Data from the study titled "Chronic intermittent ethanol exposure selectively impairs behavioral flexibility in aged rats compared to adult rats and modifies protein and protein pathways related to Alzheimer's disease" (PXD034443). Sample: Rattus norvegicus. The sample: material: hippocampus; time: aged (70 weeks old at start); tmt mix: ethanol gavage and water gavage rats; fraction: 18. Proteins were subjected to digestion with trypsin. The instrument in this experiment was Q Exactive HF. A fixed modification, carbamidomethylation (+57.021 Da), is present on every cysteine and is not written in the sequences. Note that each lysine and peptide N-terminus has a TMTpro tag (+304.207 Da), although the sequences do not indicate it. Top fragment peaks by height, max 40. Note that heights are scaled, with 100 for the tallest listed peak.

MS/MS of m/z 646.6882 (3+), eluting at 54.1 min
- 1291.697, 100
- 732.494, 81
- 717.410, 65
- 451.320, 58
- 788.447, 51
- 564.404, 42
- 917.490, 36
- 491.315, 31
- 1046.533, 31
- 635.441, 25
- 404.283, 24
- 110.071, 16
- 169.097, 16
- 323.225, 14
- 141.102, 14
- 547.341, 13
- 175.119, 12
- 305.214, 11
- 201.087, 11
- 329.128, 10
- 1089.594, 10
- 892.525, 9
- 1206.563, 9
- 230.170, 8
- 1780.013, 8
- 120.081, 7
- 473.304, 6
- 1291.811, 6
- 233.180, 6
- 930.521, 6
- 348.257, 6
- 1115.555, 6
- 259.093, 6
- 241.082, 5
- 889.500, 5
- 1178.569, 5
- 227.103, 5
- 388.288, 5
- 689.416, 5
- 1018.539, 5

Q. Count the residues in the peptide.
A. 12 residues.

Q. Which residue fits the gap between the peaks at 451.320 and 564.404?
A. The distance between the peaks is 113.084, which fits the residue mass of leucine or isoleucine (L/I), 113.084.

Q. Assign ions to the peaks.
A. 451.320 is y1 +K, 564.404 is y2 +L, 635.441 is y3 +A, 732.494 is y4 +P, 892.525 is y5 +C, 404.283 is b1 +V, 491.315 is b2 +S, 717.410 is b4 +PE, 788.447 is b5 +A, 917.490 is b6 +E, 1046.533 is b7 +E, 1206.563 is b8 +C, 473.304 is b2-18, 689.416 is a4, 889.500 is a6, 1018.539 is a7, 1178.569 is a8, 141.102 is int. PA-28, 169.097 is int. PA, 201.087 is int. EA, 227.103 is int. PE, 241.082 is int. EE-18, 259.093 is int. EE, 329.128 is int. CPA, 305.214 is whole tag

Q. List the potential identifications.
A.
1) VSPEAEECPALK [99%]